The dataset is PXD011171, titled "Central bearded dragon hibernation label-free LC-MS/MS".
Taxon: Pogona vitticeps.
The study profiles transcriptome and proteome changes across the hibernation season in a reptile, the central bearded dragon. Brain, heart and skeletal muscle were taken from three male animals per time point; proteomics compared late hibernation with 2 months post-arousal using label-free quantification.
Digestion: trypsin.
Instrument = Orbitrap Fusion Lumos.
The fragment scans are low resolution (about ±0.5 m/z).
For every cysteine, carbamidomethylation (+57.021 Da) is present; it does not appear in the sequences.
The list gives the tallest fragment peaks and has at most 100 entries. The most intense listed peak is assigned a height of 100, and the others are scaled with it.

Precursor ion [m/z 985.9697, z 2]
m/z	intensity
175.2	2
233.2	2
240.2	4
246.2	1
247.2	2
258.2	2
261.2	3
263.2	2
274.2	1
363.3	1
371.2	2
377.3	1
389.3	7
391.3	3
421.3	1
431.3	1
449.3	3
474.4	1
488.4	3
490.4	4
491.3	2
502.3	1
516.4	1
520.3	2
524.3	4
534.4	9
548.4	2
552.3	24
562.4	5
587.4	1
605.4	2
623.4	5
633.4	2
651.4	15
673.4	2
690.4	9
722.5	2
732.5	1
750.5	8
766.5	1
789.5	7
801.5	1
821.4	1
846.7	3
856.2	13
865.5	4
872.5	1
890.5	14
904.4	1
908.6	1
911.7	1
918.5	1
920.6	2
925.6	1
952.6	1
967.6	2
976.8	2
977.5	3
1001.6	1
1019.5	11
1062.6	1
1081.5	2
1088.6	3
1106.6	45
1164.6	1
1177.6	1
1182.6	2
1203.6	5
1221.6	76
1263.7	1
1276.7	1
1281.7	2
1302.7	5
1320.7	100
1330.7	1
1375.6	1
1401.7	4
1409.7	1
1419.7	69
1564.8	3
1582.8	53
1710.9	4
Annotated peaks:
y1 175.2
a2 233.2
y2 246.2
b2 261.2
b3 389.3
y4 491.3
a4 524.3
b4-18 534.4
b4 552.3
y5 562.4
a5 623.4
b5-18 633.4
b5 651.4
y6 690.4
a6 722.5
b6 750.5
y7 789.5
y15^2 856.2
b7 865.5
y8 890.5
y9 1019.5
b9 1081.5
y10-18 1088.6
y10 1106.6
b10 1182.6
y11-18 1203.6
y11 1221.6
b11 1281.7
y12-18 1302.7
y12 1320.7
y13-18 1401.7
b12 1409.7
y13 1419.7
y14-18 1564.8
y14 1582.8
y15 1710.9
First choice: MEKYVVDSETVQANMAR, confident, 99%
Calculated monoisotopic mass: 1969.9237 Da
Mass error: +0.6 ppm
Explained intensity: 87%
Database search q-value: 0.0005
From protein: Synaptopodin-2 isoform X1 (SYNPO2, A0A6J0SQE1)
Observed mass: 1969.925 Da
Order taken from the database: M1-E2, N14-M15